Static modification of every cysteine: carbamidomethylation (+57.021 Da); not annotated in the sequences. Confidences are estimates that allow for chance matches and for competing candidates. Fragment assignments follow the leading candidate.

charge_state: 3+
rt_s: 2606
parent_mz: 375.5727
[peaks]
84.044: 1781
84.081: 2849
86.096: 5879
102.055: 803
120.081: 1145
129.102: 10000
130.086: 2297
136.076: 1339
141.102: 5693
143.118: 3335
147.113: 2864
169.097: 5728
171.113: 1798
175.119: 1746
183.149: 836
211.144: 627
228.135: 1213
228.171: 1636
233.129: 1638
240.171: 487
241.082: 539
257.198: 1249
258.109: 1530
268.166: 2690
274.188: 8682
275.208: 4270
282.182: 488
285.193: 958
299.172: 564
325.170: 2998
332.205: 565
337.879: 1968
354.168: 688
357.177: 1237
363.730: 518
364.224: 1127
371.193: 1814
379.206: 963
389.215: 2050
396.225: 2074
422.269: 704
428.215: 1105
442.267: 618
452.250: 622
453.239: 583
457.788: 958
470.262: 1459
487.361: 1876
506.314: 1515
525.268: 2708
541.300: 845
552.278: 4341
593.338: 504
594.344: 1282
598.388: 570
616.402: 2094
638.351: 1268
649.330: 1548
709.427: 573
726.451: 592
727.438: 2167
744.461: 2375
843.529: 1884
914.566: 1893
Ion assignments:
147.113,y1
275.208,y2
487.361,y4
616.402,y5
744.461,y6
843.529,y7
422.269,y7^2
914.566,y8
457.788,y8^2
506.314,y9^2
337.879,y9^3
211.144,b2
282.182,b3
638.351,b6
129.102,y1-H2O
130.086,y1-NH3
257.198,y2-H2O
598.388,y5-H2O
726.451,y6-H2O
727.438,y6-NH3
363.730,y6-H2O^2
364.224,y6-NH3^2
183.149,a2
268.166,internal-PAV
299.172,internal-AVQ
357.177,internal-VQE
371.193,internal-QEL
396.225,internal-PAVQ
428.215,internal-AVQE
470.262,internal-VQEL
525.268,internal-PAVQE
84.044,imm. E-H2O
84.081,imm. K-NH3
86.096,imm. L/I
102.055,imm. E
Match: IPAVQELVKK [confident, 99%]
Mods: none; Elemental formula: C52H93N13O14; Calculated mass: 1123.6965 Da; Precursor error: -0.2 ppm; Bonds covered: 8 of 9; Residues whose order the peaks leave open: L7-V8

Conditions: The sample derives from Lathyrus oleraceus. Pea chloroplasts were lysed, and membranes were separated on discontinuous then continuous sucrose gradients. Fractions were TCA-precipitated, gel-loaded and digested in-gel with trypsin. Peptides were run by nano-LC-MS/MS on a CSH C18 column with an Orbitrap Eclipse and searched with Mascot. The proteins underwent trypsin digestion. Spectra from Orbitrap Eclipse.